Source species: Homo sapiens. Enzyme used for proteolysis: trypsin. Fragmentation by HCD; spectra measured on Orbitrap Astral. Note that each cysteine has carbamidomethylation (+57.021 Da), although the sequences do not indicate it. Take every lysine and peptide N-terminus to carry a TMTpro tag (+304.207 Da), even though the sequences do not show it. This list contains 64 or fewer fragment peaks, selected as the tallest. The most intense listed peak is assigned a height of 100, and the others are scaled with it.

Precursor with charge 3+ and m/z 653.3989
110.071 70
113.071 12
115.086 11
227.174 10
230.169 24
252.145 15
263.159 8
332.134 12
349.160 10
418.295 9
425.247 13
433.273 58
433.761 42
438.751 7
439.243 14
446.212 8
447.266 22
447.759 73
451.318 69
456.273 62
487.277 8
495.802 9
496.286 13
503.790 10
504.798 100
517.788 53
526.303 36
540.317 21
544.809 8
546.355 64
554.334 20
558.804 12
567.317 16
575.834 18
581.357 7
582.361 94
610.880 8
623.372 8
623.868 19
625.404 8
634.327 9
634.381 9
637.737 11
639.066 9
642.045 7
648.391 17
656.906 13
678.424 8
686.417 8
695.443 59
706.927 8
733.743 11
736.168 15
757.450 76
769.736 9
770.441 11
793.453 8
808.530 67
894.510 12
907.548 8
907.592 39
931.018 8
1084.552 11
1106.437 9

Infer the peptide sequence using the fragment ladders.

With a charge of 3+, the precursor at m/z 653.3989 amounts to 1957.175 Da as a neutral molecule.

y series | from C-terminus | start H2O + H+ (19.018):
y1 451.318: +432.300 = K(+304.21)
y2 582.361: +131.043 = M
y3 695.443: +113.082 = L/I
y4 808.530: +113.087 = L/I
y5 907.592: +99.062 = V
The last y ion falls 1050.59 short of MH+, which corresponds to a stretch that the mass alone does not identify

b ions: N-terminus first, starting mass one proton (1.007):
b1 433.273: +432.266 = Q with the terminal +304.21
b2 546.355: +113.082 = L/I
b4 757.450: +211.095 = a mass that would fit N + P
b5 894.510: +137.060 = H

The complement of y 907.592 lies 157.09 from b 894.510: R(+0.98)

Reading, N- to C-terminus: QL[211.095 Da]HR[+0.9840]VLLMK (unresolved stretches are given as masses). Read L as L or I.

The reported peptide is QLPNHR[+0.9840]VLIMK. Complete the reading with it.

PN weighs 211.096, for the gap of 211.095.
The whole peptide comes to 1957.179 Da, against 1957.175 measured.

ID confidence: strong
Ions assigned: 110.071 (immonium H); 227.174 (int LI); 349.160 (int PNH); 433.273 (b1); 438.751 (b5-H2O²⁺); 439.243 (b5-NH3²⁺); 447.759 (b5²⁺); 451.318 (y1); 517.788 (b6-NH3²⁺); 526.303 (b6²⁺); 546.355 (b2); 567.317 (b7-NH3²⁺); 575.834 (b7²⁺); 582.361 (y2); 623.372 (b8-H2O²⁺); 623.868 (b8-NH3²⁺); 625.404 (b3-H2O); 678.424 (y3-NH3); 695.443 (y3); 706.927 (y9²⁺); 757.450 (b4); 808.530 (y4); 894.510 (b5); 907.592 (y5)